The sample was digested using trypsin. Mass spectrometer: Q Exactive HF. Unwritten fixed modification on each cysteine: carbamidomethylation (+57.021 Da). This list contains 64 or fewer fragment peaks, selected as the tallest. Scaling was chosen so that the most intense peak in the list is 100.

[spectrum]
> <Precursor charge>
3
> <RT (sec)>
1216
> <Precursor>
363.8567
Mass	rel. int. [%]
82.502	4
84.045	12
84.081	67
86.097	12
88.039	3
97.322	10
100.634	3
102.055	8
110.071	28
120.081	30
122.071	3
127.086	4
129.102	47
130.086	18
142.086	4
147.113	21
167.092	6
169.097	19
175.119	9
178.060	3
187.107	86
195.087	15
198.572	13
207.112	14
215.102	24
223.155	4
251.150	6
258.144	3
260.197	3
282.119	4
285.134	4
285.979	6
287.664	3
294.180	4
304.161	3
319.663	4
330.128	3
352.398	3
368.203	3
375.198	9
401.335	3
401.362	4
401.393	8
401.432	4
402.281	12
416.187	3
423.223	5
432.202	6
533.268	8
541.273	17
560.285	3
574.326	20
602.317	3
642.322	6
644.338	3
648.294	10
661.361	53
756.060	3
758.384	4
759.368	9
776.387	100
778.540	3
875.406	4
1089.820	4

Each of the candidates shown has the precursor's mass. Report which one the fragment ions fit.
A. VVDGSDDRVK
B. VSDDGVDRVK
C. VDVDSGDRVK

It is C, VDVDSGDRVK.

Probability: 0.99
Peak labels:
y7+: 776.387
a2+: 187.107
immonium K-NH3: 84.081
y6+: 661.361
y1-H2O+: 129.102
b2+: 215.102
y1+: 147.113
y5+: 574.326
y1-NH3+: 130.086
y3+: 402.281
y7-NH3+: 759.368
immonium D: 88.039
int(DVD): 330.128
y6-NH3+: 644.338
int(SGDR): 416.187